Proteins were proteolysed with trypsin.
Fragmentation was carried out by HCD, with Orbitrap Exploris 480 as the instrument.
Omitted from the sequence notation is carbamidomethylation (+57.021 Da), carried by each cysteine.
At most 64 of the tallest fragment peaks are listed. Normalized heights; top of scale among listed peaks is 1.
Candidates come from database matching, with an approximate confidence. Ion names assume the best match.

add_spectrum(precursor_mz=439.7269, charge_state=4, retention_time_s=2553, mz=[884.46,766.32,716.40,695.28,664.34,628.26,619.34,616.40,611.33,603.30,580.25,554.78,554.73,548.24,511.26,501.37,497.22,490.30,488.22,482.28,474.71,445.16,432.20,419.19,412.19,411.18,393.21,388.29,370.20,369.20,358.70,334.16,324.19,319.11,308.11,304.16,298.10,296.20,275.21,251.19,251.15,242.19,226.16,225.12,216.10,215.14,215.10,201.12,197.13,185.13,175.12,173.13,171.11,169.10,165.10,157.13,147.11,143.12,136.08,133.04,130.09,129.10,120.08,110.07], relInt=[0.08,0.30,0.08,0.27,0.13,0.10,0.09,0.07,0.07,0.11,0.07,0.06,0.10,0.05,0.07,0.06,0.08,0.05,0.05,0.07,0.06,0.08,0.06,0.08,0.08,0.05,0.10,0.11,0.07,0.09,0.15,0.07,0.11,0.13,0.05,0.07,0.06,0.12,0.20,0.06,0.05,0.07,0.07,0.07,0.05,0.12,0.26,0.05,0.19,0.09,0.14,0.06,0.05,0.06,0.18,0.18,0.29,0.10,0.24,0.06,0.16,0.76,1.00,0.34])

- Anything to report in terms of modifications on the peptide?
  No modifications to list.

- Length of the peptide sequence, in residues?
  14 residues.

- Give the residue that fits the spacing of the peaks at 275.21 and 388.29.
  The distance between the peaks is 113.08, which fits the residue mass of leucine or isoleucine (L/I), 113.08.

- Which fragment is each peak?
  immonium H = 110.07; immonium F = 120.08; y1-H2O = 129.10; y1-NH3 = 130.09; immonium C(cam) = 133.04; y1 = 147.11; y4^2 = 251.19; y2 = 275.21; b2 = 308.11; y3 = 388.29; int CHI = 411.18; b6^2 = 412.19; b3 = 445.16; b8-H2O^2 = 497.22; y4 = 501.37; int CHIH = 548.24; y5 = 616.40; b10^2 = 628.26

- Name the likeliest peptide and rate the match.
  FCHIHQSTEDLIKK (99%)

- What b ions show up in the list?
  b2, b3, b6 and b10.

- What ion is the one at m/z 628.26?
  m/z: 628.26 | Ion: b10^2 | Description: the first 10 residues (FCHIHQSTED), charge 2+

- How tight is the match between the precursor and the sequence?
  +0.6 ppm, based on a calculated m/z of 439.7266.